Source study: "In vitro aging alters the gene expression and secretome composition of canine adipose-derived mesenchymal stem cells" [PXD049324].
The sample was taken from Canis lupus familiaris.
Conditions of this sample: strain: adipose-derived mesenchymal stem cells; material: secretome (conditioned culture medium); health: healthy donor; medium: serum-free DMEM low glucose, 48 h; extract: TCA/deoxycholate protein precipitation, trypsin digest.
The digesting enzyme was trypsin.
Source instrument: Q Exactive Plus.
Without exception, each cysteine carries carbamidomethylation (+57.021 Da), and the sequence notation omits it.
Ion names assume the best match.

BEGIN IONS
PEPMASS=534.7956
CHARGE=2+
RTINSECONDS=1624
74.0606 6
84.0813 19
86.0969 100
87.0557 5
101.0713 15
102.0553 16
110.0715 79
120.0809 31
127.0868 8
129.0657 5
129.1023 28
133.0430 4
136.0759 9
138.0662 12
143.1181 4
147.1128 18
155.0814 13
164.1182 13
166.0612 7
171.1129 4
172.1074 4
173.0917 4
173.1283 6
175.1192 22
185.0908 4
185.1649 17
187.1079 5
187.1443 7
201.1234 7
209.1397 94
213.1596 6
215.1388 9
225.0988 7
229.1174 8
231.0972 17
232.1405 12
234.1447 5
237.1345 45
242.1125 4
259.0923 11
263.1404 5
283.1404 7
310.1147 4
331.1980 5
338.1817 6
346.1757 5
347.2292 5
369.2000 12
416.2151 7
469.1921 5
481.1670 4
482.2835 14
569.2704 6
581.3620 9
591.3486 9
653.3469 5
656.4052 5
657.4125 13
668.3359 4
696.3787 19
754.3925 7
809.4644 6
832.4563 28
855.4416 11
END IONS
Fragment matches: [(147.11, "y1"), (347.23, "y3"), (591.35, "y5"), (832.46, "y8"), (237.13, "b2"), (129.10, "y1-H2O"), (209.14, "a2"), (242.11, "internal PGS"), (346.18, "internal PFT"), (74.06, "T immonium"), (84.08, "K-NH3 immonium"), (110.07, "H immonium"), (120.08, "F immonium")]
Proposed sequence: HVPGSPFTVK
Certainty: 90%
PTMs: none
Mass error: +0.3 ppm
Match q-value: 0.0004
Precursor neutral mass: 1067.577 Da
Order not fixed by the main ion series: H1-V2, P3-S5, P6-F7, T8-V9